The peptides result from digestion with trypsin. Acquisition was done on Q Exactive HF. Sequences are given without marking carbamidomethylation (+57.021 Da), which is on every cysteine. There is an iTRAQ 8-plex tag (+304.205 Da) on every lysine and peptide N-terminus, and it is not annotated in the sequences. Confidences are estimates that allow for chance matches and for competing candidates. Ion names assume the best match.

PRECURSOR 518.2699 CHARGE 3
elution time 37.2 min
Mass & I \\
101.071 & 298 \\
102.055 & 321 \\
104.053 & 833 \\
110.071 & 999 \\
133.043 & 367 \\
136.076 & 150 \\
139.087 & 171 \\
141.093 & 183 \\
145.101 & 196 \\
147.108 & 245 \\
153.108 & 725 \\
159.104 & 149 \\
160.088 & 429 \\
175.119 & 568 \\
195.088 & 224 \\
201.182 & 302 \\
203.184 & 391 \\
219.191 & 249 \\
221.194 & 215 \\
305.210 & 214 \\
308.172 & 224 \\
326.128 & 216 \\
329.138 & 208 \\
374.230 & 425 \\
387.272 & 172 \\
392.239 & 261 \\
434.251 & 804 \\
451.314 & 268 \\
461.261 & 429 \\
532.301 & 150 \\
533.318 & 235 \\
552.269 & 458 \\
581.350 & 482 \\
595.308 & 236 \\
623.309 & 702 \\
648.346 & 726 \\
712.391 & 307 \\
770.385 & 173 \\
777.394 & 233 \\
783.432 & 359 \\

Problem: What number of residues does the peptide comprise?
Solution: 11 residues long.

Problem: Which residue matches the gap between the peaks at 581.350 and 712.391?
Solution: A difference of 131.041 is observed; it matches methionine (M), residue mass 131.040.

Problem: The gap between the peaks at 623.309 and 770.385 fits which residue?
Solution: Spacing 147.076 -> phenylalanine (F), residue mass 147.068.

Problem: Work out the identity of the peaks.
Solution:
- y1, 175.12
- y3, 387.27
- y5, 581.35
- y6, 712.39
- y7, 783.43
- b1, 392.24
- b2, 552.27
- b3, 623.31
- b4, 770.39
- a3, 595.31
- int GHL, 308.17
- int MGH, 326.13
- imm M, 104.05
- imm H, 110.07
- imm C(cam), 133.04
- tag ion, 305.21

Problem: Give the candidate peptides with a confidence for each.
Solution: SCAFAMGHLVR (confident, 99%)

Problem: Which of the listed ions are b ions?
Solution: b1, b2, b3 and b4.

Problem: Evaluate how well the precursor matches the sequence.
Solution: Calculated m/z 518.2725 implies an error of -5.0 ppm.

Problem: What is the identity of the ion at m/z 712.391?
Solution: The signal at m/z 712.391 is annotated y6: the last 6 residues (MGHLVR), charge 1+.

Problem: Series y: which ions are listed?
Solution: y1, y3, y5, y6 and y7.